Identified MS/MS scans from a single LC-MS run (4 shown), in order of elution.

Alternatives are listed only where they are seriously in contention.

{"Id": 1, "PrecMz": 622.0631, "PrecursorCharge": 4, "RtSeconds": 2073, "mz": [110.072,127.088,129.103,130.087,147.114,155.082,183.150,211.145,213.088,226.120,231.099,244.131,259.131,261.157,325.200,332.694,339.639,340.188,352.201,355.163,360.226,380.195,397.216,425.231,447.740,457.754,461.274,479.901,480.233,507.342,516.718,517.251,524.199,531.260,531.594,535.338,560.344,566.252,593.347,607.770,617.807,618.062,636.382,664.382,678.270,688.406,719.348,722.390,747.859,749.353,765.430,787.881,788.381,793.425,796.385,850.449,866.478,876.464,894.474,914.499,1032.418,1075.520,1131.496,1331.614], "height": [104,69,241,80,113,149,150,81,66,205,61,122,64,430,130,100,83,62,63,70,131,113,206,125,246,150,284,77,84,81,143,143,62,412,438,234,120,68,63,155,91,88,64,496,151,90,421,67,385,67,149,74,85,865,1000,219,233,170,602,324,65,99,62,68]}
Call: APRPLEETPGPGAHC[Carbamidomethyl]PEQ[Deamidated]VTVNK 0.99
Fragment matches: 110.072 (imm. H), 127.088 (internal PG-CO), 129.103 (y1-H2O), 130.087 (y1-NH3), 147.114 (y1), 155.082 (internal PG), 183.150 (internal PL-CO), 211.145 (internal PL), 213.088 (internal ET-H2O), 226.120 (internal PGA), 231.099 (internal ET), 244.131 (y2-NH3), 261.157 (y2), 325.200 (b3), 332.694 (b6(2+)), 340.188 (internal PLE), 360.226 (y3), 380.195 (internal PGPGA), 397.216 (b7(2+)), 447.740 (b8(2+)), 461.274 (y4), 479.901 (y13(3+)), 480.233 (y13(3+)+i), 507.342 (a5), 524.199 (internal HC[Carbamidomethyl]PE), 531.260 (y15(3+)), 531.594 (y15(3+)+i), 535.338 (b5), 560.344 (y5), 593.347 (internal PRPLE), 617.807 (precursor-NH3(4+)), 618.062 (precursor-NH3(4+)+i), 636.382 (a6), 664.382 (b6), 719.348 (y13(2+)), 722.390 (internal PRPLEE), 747.859 (y14(2+)), 765.430 (a7), 793.425 (b7), 796.385 (y15(2+)), 866.478 (a8), 876.464 (b8-H2O), 894.474 (b8), 1075.520 (y9)

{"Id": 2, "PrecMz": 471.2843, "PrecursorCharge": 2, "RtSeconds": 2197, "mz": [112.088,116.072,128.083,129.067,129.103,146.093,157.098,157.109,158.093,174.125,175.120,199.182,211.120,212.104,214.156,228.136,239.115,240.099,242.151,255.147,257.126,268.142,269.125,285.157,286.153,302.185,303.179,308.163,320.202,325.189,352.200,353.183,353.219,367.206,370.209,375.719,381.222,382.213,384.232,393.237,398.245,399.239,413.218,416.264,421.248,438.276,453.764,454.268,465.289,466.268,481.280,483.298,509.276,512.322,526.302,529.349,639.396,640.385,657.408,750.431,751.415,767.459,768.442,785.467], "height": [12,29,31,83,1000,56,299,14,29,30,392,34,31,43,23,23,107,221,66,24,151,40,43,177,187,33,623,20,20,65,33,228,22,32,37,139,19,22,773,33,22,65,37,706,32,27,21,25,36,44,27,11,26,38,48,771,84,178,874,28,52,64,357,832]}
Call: GVQQLIQR 0.85
Fragment matches: 112.088 (imm. R-NH3), 129.103 (a2), 157.098 (b2), 157.109 (y1-H2O), 158.093 (y1-NH3), 175.120 (y1), 214.156 (internal QL-CO), 228.136 (internal VQ), 242.151 (internal QL), 257.126 (internal QQ), 285.157 (b3), 286.153 (y2-NH3), 303.179 (y2), 370.209 (internal QQL), 393.237 (y6(2+)), 399.239 (y3-NH3), 413.218 (b4), 416.264 (y3), 483.298 (internal QQLI), 509.276 (b5-NH3), 512.322 (y4-NH3), 526.302 (b5), 529.349 (y4), 640.385 (y5-NH3), 657.408 (y5), 768.442 (y6-NH3), 785.467 (y6)

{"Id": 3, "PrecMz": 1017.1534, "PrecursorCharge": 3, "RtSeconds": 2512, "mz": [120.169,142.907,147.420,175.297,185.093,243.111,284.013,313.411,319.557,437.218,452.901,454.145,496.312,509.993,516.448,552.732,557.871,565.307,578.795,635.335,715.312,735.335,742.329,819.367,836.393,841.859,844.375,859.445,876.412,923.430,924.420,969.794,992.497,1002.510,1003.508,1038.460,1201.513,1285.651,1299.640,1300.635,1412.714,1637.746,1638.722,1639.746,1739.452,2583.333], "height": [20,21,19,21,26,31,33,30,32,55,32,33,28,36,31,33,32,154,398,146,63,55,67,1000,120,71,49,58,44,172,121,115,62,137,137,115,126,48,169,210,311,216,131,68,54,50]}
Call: [Acetyl]-TPPARPPQDPAEIPGPGQYDSPDANTYR 0.90
Fragment matches: 185.093 (internal SP), 437.218 (internal PGPGQ), 565.307 (b5), 742.329 (y13(2+)), 819.367 (y15(2+)), 836.393 (y7), 923.430 (y8), 1002.510 (b9), 1003.508 (b9+i), 1038.460 (y9), 1201.513 (y10), 1299.640 (b12), 1300.635 (b12+i), 1412.714 (b13), 1637.746 (y15)

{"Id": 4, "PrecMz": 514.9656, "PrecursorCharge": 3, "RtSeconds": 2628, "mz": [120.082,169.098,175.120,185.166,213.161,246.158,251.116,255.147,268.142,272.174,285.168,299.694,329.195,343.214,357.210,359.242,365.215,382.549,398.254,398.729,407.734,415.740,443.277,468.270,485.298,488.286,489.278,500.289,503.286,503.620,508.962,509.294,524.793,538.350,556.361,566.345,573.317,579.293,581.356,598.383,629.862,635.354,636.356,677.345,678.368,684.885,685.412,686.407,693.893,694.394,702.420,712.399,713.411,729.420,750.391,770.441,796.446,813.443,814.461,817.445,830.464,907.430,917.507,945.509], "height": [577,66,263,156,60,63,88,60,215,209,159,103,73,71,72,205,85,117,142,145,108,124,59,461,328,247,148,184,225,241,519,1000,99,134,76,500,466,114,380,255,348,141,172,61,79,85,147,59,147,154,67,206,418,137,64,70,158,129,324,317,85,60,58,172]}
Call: QRLPAFTMLGRPR 0.98
Fragment matches: 120.082 (imm. F), 169.098 (internal PA), 175.120 (y1), 255.147 (y2-NH3), 268.142 (b2-NH3), 272.174 (y2), 285.168 (b2), 299.694 (y5(2+)), 357.210 (b6(2+)), 365.215 (y6(2+)), 382.549 (y10(3+)), 398.254 (b3), 398.729 (b7-H2O(2+)), 407.734 (b7(2+)), 415.740 (y7(2+)), 468.270 (y4-NH3), 485.298 (y4), 489.278 (y8(2+)), 508.962 (precursor-H2O(3+)), 509.294 (precursor-NH3(3+)), 524.793 (y9(2+)), 538.350 (a5), 566.345 (b5), 573.317 (y10(2+)), 581.356 (y5-NH3), 598.383 (y5), 629.862 (y11(2+)), 636.356 (b11(2+)), 684.885 (b12(2+)), 712.399 (y6-NH3), 713.411 (b6), 729.420 (y6), 796.446 (b7-H2O), 813.443 (y7-NH3), 814.461 (b7), 830.464 (y7), 917.507 (a8), 945.509 (b8)

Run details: The sample material stems from Homo sapiens. The protease used was trypsin. The spectra were recorded with HCD fragmentation.